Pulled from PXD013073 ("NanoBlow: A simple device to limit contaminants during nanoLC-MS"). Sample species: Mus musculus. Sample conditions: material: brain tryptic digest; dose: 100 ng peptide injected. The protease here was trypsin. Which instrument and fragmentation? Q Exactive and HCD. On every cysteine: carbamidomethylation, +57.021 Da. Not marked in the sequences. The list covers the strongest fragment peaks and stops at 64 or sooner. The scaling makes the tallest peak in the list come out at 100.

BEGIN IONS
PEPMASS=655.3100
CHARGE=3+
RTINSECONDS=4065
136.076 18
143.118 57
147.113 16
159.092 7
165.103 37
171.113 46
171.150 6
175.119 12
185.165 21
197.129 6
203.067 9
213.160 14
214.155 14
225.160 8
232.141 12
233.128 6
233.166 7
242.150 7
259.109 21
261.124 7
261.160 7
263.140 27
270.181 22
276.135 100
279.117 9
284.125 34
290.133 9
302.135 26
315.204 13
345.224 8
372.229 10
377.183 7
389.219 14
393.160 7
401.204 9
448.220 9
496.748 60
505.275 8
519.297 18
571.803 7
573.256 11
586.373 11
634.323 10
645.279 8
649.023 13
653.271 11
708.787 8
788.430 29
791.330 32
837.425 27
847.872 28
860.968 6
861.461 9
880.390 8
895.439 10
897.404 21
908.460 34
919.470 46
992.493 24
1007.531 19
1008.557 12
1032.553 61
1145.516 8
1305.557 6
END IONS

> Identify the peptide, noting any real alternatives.
AVVLFECHQMDDFGPAK
Estimated probability: 99%
Runners-up: -

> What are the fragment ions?
143.118 [a2]; 147.113 [y1]; 171.113 [b2]; 270.181 [b3]; 315.204 [y3]; 372.229 [y4]; 519.297 [y5]; 573.256 [y10^2]; 634.323 [y6]; 653.271 [y11^2]; 708.787 [y12-H2O^2]; 791.330 [y13^2]; 847.872 [y14^2]; 880.390 [y8]; 897.404 [y15^2]; 1145.516 [y10]; 1305.557 [y11]

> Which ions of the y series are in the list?
y1, y3, y4, y5, y6, y8, y10, y11, y13, y14 and y15.

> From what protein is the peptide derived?
Uncharacterized protein KIAA0513 (Kiaa0513, Q8R0A7), residues 163 to 179; the same sequence is also encoded elsewhere (other genes: 1).

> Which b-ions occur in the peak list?
b2 and b3.

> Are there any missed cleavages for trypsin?
Zero missed sites.